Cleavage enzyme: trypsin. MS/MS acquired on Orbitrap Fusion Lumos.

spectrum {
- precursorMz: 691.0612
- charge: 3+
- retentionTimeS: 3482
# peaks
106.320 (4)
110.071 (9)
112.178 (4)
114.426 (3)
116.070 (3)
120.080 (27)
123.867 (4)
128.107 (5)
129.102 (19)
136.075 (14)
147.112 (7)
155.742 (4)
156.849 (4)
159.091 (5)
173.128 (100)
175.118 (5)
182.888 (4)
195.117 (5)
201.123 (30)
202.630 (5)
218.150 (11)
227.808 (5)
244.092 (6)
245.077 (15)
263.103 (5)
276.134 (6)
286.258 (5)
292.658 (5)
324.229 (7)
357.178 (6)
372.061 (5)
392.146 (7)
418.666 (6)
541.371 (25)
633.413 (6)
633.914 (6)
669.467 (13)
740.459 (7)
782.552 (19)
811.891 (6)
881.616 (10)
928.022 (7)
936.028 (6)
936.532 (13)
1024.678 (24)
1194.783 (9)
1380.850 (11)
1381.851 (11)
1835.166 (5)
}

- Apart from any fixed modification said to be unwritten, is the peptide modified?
  Yep: methylation on E11.

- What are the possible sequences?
  TVEDFVDAGIE(+14.02)VLKPIIAK
Estimated probability: 90%
Not ruled out: n/a

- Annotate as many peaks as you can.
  [(173.13, "a2"), (201.12, "b2"), (120.08, "imm F"), (541.37, "y5"), (1024.68, "y9"), (129.10, "y1-H2O"), (782.55, "y7"), (245.08, "ED internal"), (936.53, "y17++ 13C"), (669.47, "y6"), (1381.85, "y13 13C"), (1380.85, "y13"), (218.15, "y2"), (881.62, "y8"), (1194.78, "y11"), (147.11, "y1"), (740.46, "y14++"), (392.15, "EDF internal"), (324.23, "PII internal"), (633.91, "y12++ 13C"), (936.03, "y17++"), (633.41, "y12++"), (357.18, "DAGI internal"), (244.09, "DAG internal"), (263.10, "DF internal")]

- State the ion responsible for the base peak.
  The peak at m/z 173.128 comes from a2, that is, the first 2 residues (TV), charge 1+, minus CO.

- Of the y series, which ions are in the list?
  y1, y2, y5, y6, y7, y8, y9, y11, y12, y13, y14 and y17.